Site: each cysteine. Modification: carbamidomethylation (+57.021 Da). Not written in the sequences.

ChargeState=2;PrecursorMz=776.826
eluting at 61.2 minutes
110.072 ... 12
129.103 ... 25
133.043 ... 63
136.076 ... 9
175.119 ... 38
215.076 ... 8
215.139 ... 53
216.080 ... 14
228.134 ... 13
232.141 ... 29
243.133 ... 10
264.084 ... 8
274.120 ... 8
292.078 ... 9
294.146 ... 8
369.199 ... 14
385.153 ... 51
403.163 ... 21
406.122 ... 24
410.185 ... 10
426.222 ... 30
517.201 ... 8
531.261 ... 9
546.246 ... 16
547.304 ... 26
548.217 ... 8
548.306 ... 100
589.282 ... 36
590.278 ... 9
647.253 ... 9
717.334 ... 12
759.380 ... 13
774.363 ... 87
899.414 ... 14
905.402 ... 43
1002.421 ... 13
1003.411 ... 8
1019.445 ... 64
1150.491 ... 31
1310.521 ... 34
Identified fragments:
H immonium 110.072
C(cam) immonium 133.043
Y immonium 136.076
y1 175.119
a2 215.139
y2 232.141
b2 243.133
internal CM-CO 264.084
internal IC 274.120
internal CM 292.078
y3 369.199
b3-H2O 385.153
b3 403.163
internal CMN 406.122
y4 426.222
y5 589.282
y11-NH3++ 647.253
y6 717.334
y7 774.363
y8 905.402
y9-NH3 1002.421
y9 1019.445
y10 1150.491
y11 1310.521
Rank 1: EICMNMGQYGHGR (0.99)
Chemical formula: C62H97N21O20S3
Backbone bonds with an ion: 11 of 12
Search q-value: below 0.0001

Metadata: The material is from Dreissena rostriformis bugensis. Sample details: material: digestive gland. Protease used: trypsin. The mass spectrometer used for acquisition was Q Exactive HF-X.